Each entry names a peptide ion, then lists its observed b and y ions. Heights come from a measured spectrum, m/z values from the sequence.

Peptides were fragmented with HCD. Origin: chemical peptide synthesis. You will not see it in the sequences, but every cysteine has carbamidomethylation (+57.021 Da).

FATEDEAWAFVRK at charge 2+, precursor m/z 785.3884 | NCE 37
147.113	138	y1
219.113	881	b2
303.214	276	y2
320.160	261	b3
402.282	143	y3
549.351	463	y4
620.388	931	y5
711.854	67	y12 2+
806.467	999	y6
877.504	888	y7
1006.547	730	y8
1121.574	863	y9
1250.616	486	y10
1351.664	465	y11
1422.701	117	y12

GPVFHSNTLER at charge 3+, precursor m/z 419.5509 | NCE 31
155.081	426	b2
175.119	161	y1
209.126	10	y3 2+
254.150	42	b3
269.642	13	b5 2+
304.162	156	y2
360.188	7	y6 2+
401.218	63	b4
417.246	180	y3
420.704	38	b8 2+
428.717	999	y7 2+
502.251	469	y8 2+
518.293	189	y4
538.277	19	b5
551.786	468	y9 2+
600.312	47	y10 2+
625.309	9	b6
632.336	191	y5
719.368	720	y6
739.352	8	b7
840.400	21	b8
856.427	224	y7
1003.496	30	y8

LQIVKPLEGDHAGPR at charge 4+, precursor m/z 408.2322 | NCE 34
175.119	111	y1
242.150	414	b2
269.148	198	y5 2+
272.172	59	y2
326.662	44	y6 2+
329.193	391	y3
340.229	10	b6 2+
350.177	75	y10 3+
355.172	139	y7 2+
355.234	32	b3
392.876	78	y11 3+
400.230	573	y4
419.694	183	y8 2+
463.593	13	y13 3+
476.236	319	y9 2+
524.762	999	y10 2+
537.289	645	y5
588.810	215	y11 2+
638.344	20	y12 2+
652.316	76	y6
709.338	476	y7
838.380	805	y8
951.464	380	y9
1048.517	322	y10

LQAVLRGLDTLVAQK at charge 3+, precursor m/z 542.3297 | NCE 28
147.113	54	y1
242.150	179	b2
313.187	32	b3
346.208	32	y3
445.277	31	y4
550.825	24	y10 2+
607.367	58	y11 2+
656.901	94	y12 2+
659.409	19	y6
692.420	999	y13 2+
756.449	181	y14 2+
774.436	23	y7

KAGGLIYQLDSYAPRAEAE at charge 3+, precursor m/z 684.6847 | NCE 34
148.060	234	y1
200.139	23	b2
219.098	110	y2
257.161	12	b3
314.182	13	b4
336.669	66	y6 2+
352.211	56	b7 2+
372.188	20	y7 2+
416.240	44	b8 2+
427.266	171	b5
472.782	18	b9 2+
530.295	20	b10 2+
540.350	633	b6
573.811	18	b11 2+
575.278	37	y5
672.331	999	y6
703.414	281	b7
743.368	539	y7
817.438	10	b15 2+
831.472	290	b8
906.432	213	y8
917.478	36	b17 2+
944.556	45	b9
952.997	17	b18 2+
993.464	267	y9
1059.583	41	b10
1108.491	244	y10
1146.615	49	b11
1221.575	60	y11
1309.679	9	b12

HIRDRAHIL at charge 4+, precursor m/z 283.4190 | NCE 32
132.102	619	y1
226.798	151	b5 3+
251.150	337	b2
261.643	206	b4 2+
296.163	284	b7 3+
339.693	999	b5 2+
375.212	349	b6 2+
443.741	177	b7 2+
522.278	303	b4
749.417	188	b6

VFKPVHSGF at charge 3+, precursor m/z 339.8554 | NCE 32
166.086	502	y1
223.108	120	y2
247.144	51	b2
310.140	63	y3
447.199	999	y4
472.292	36	b4
546.267	79	y5
643.320	674	y6
771.415	48	y7

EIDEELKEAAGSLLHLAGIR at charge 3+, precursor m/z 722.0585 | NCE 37
175.119	217	y1
243.134	100	b2
288.203	16	y2
333.706	524	y6 2+
345.224	197	y3
358.161	68	b3
390.248	127	y7 2+
416.262	613	y4
446.790	23	y8 2+
487.203	148	b4
490.306	44	y9 2+
518.817	89	y10 2+
529.346	836	y5
554.335	111	y11 2+
589.854	135	y12 2+
616.246	104	b5
654.375	118	y13 2+
666.405	999	y6
718.423	218	y14 2+
774.965	72	y15 2+
779.489	402	y7
839.486	34	y16 2+
892.573	112	y8
904.007	40	y17 2+
961.521	105	y18 2+
979.605	93	y9
986.468	41	b8
1036.626	266	y10
1057.505	53	b9
1107.663	215	y11
1178.700	204	y12
1185.563	29	b11
1272.595	24	b12
1307.743	215	y13
1385.679	28	b13
1435.838	60	y14

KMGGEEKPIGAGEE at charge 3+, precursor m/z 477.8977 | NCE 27
148.060	999	y1
260.143	25	b2
277.103	21	y2
334.124	11	y3
429.213	12	b8 2+
485.755	63	b9 2+
503.228	41	b5
514.266	76	b10 2+
549.784	178	b11 2+
578.295	219	b12 2+
632.271	55	b6
642.816	735	b13 2+
760.366	37	b7
970.503	21	b9
1027.524	32	b10
1155.583	11	b12

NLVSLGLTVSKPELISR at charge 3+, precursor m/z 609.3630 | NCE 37
175.119	133	y1
228.134	470	b2
327.203	158	b3
421.758	59	y7 2+
488.319	111	y4
565.332	111	y10 2+
617.362	64	y5
650.385	166	y12 2+
706.927	115	y13 2+
714.414	999	y6
750.443	160	y14 2+
799.977	118	y15 2+
842.509	230	y7
929.541	668	y8
1028.610	370	y9
1129.658	353	y10
1242.742	80	y11
1299.763	176	y12